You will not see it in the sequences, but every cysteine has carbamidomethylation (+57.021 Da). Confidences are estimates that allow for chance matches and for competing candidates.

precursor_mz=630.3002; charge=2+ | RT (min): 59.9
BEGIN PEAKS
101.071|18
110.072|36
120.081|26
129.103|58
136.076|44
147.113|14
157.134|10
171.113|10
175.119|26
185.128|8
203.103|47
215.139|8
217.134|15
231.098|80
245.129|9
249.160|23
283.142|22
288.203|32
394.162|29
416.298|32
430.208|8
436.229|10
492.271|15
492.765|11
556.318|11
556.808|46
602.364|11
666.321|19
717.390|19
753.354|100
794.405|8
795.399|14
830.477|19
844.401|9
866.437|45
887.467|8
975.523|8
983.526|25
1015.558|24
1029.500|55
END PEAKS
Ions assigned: 175.119 (y1) | 436.229 (y3) | 666.321 (y5) | 753.354 (y6) | 866.437 (y7) | 1029.500 (y8) | 231.098 (b2) | 394.162 (b3) | 203.103 (a2) | 120.081 (F immonium) | 136.076 (Y immonium)
Best candidate: TEYISTEFNR, probability 99%
Elemental formula: C55H82N14O20
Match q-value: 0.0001
Order not fixed by the main ion series: T1-E2, T6-E7, F8-N9

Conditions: The sample analysed here came from Homo sapiens. Recorded for this sample: material: cells; extract: anti-Flag immunoprecipitation. The protease used was trypsin. Instrument: Q Exactive HF; fragmentation: HCD.